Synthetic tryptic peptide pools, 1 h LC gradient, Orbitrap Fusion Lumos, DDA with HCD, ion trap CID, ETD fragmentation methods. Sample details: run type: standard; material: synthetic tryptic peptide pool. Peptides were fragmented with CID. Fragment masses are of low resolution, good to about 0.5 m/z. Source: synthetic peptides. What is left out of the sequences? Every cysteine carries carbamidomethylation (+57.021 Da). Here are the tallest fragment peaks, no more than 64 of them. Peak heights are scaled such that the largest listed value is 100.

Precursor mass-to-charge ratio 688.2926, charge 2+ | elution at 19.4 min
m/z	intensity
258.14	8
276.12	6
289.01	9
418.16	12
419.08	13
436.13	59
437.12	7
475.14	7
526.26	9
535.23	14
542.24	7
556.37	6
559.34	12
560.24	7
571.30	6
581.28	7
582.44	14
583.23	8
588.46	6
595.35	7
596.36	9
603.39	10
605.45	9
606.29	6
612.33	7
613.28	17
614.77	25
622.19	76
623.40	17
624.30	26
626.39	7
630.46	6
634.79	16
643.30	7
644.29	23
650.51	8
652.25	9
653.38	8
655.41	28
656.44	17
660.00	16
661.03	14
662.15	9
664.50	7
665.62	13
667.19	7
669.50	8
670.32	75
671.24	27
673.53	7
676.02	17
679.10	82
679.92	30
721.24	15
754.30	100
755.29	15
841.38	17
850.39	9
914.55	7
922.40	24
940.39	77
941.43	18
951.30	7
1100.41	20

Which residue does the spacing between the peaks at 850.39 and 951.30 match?
The distance between the peaks is 100.91, which fits the residue mass of threonine (T), 101.05.

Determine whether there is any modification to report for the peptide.
No, none to report.

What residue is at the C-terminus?
E = glutamate.

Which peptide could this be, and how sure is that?
HSEATEVSVCQE (99%)

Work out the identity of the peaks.
b7 at 754.30, parent-H2O^2 at 679.10, b9 at 940.39, y5 at 622.19, y3 at 436.13, b11^2 at 614.77, b9-H2O at 922.40, b10 at 1100.41, b9 M+1 at 941.43, b8 at 841.38, y6 at 721.24, b7 M+1 at 755.29, y4 at 535.23, y3-NH3 at 419.08, y7 at 850.39, b5 at 526.26, y3 M+1 at 437.12, y8 at 951.30, y2 at 276.12